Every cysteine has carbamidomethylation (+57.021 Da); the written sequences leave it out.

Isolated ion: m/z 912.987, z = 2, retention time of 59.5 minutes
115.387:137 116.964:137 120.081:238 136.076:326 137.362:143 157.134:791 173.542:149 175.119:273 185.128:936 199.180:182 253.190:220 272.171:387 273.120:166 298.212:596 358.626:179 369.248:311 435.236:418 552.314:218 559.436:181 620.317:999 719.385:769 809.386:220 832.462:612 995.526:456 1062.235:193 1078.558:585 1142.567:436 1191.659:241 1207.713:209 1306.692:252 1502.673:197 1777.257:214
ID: AIIASNIM[Oxidation]YIVGQYPR
ID confidence: 0.99
Other contenders: nothing close
Calculated mass: 1823.9604 Da; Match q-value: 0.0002; Protein's organism: Mus musculus
Peak annotations:
115.387:137(?) 116.964:137(?) 120.081:238(?) 136.076:326(imm(Y)) 137.362:143(?) 157.134:791(a(2)) 173.542:149(?) 175.119:273(y(1)) 185.128:936(b(2)) 199.180:182(?) 253.190:220(?) 272.171:387(y(2)) 273.120:166(int(ASN)) 298.212:596(b(3)) 358.626:179(?) 369.248:311(b(4)) 435.236:418(y(3)) 552.314:218(b(6)-H2O) 559.436:181(?) 620.317:999(y(5)) 719.385:769(y(6)) 809.386:220(?) 832.462:612(y(7)) 995.526:456(y(8)) 1062.235:193(?) 1078.558:585(?) 1142.567:436(y(9)) 1191.659:241(y(10)-CH4SO) 1207.713:209(?) 1306.692:252(?) 1502.673:197(?) 1777.257:214(?)

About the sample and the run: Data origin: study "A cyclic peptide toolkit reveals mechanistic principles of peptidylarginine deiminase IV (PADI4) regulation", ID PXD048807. The sample under study is from Mus musculus. The sample: strain: E14 mouse embryonic stem cells; material: cell lysate; genotype: stable expression of human PADI4; extract: cyclic peptide pull-down. Proteins were subjected to digestion with trypsin. The fragmentation method was HCD, and the measurements were made on Q Exactive.